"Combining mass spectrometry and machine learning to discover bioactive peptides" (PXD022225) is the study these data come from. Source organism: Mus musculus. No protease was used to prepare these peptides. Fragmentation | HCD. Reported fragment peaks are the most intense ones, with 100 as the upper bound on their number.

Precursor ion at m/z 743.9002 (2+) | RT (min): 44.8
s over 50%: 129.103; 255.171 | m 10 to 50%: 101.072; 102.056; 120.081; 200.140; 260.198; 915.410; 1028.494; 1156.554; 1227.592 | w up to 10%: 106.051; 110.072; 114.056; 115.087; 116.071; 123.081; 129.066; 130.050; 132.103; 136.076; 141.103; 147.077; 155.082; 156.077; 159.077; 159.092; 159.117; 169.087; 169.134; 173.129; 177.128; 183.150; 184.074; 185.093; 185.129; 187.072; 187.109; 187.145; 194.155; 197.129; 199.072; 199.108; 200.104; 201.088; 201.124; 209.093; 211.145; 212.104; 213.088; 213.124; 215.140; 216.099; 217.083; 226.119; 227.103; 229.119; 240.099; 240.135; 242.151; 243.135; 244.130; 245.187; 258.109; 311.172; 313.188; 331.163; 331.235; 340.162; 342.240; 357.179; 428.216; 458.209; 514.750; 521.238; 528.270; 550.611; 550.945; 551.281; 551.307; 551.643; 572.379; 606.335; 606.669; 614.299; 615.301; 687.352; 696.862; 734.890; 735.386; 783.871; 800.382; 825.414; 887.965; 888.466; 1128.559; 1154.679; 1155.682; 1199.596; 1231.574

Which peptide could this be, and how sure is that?
RNWASGQDLQAKL
Match confidence: 99%
Also possible: nothing close

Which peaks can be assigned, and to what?
132.103 [y1]; 260.198 [y2]; 331.235 [y3]; 572.379 [y5]; 528.270 [b4]; 615.301 [b5]; 800.382 [b7]; 915.410 [b8]; 458.209 [b8^2]; 1028.494 [b9]; 514.750 [b9^2]; 1156.554 [b10]; 1227.592 [b11]; 614.299 [b11^2]; 1128.559 [a10]; 1199.596 [a11]; 734.890 [p-18^2]; 735.386 [p-17^2]; 216.099 [internal ASG]; 313.188 [internal LQA]; 357.179 [internal QDL]; 428.216 [internal DLQA]; 101.072 [immonium Q]; 159.092 [immonium W]